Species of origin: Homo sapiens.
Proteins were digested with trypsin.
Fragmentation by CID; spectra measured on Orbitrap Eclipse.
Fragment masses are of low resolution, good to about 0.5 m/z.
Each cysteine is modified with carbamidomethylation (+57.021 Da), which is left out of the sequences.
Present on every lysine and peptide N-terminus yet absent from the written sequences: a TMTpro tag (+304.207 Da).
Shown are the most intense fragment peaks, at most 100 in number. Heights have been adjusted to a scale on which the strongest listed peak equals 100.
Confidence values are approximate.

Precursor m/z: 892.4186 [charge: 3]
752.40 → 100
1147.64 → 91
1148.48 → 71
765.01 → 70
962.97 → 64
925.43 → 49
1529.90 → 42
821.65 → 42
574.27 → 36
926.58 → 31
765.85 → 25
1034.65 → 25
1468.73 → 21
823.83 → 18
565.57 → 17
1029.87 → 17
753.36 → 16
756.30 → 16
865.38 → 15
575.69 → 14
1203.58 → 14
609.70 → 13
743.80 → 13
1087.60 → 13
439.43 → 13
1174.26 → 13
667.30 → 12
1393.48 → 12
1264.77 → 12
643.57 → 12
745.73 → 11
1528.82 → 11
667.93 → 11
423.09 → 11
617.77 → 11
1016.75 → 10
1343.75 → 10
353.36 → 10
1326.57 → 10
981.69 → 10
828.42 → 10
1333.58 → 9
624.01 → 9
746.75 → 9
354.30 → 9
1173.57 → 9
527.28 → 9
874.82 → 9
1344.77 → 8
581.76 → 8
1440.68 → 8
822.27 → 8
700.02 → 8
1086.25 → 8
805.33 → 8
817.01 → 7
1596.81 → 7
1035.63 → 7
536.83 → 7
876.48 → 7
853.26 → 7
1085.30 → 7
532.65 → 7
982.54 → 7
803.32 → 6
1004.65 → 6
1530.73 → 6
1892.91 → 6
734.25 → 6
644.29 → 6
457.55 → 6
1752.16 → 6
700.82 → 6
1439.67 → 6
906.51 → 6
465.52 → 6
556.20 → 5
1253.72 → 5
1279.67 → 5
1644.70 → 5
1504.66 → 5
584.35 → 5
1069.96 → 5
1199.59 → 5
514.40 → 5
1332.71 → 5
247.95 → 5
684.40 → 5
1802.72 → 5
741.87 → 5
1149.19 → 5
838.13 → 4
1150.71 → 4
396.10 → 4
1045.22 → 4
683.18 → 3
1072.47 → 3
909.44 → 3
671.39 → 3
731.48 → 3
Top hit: CESAPGQLPVCSCPQGWQGPR
Posterior probability: 0.99
PTMs: only the fixed ones
Calculated mass: 2674.2375 Da
Error: -1.3 ppm
Explained intensity: 44%
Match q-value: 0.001
From protein: Neurogenic locus notch homolog protein 3 (NOTCH3, Q9UM47)
Protein positions: 786-806
Taxon: Homo sapiens
Assigned peaks:
m/z 439.43: y4-H2O
m/z 574.27: b8²⁺
m/z 643.57: y5
m/z 752.40: b4 or b11²⁺
m/z 765.01: y13²⁺
m/z 821.65: y14²⁺
m/z 828.42: y7
m/z 906.51: b6
m/z 925.43: y8
m/z 926.58: y8 13C
m/z 1034.65: b7
m/z 1035.63: b7 13C
m/z 1147.64: b8
m/z 1148.48: b8 13C
m/z 1174.26: b18²⁺
m/z 1332.71: y11
m/z 1343.75: b10
m/z 1344.77: b10 13C
m/z 1528.82: y13